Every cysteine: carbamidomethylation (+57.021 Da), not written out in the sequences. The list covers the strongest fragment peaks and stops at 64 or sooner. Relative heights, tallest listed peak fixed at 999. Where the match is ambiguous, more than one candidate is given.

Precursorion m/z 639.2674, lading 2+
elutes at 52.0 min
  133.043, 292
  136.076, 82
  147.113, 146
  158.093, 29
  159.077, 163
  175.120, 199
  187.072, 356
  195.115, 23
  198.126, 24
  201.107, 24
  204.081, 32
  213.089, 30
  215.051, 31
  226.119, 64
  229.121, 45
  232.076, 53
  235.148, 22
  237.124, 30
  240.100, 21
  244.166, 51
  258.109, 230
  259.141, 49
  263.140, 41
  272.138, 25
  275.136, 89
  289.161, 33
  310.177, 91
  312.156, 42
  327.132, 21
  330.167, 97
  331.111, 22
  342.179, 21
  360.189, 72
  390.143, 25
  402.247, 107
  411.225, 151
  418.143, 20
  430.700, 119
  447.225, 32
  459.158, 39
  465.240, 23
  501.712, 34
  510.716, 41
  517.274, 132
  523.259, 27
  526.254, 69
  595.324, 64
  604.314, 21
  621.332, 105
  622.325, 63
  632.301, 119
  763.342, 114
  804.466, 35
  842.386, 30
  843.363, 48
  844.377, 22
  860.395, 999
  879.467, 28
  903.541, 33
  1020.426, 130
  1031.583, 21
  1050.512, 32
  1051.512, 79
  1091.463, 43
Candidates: {"DAACPMDDINR": "99%"}
PTMs: only the fixed ones; Error: +2.1 ppm; Intensity explained: 65%; Cleavages seen: 9 of 10; Residues the ladder does not order: D1-A2
Annotation: 133.043 imm(C(cam)) | 158.093 y1-NH3 | 159.077 a2 | 175.120 y1 | 187.072 b2 | 204.081 AC-CO internal | 229.121 DI internal | 232.076 AC internal | 240.100 b3-H2O | 258.109 b3 | 272.138 y2-NH3 | 289.161 y2 | 390.143 a4 | 402.247 y3 | 418.143 b4 | 430.700 y7++ | 459.158 PMDD internal | 501.712 y8-H2O++ | 510.716 y8++ | 517.274 y4 | 632.301 y5 | 763.342 y6 | 842.386 y7-H2O | 843.363 y7-NH3 | 860.395 y7 | 1020.426 y8 | 1091.463 y9

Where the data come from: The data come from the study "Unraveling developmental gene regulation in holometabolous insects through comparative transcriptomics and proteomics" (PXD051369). Taxon: Bombyx mori. The sample: material: whole animal; time: pupa, day 3 post-pupation; stage: pupa. The protein sample was treated with trypsin for digestion. Fragmentation was carried out by HCD, with Orbitrap Exploris 480 as the instrument.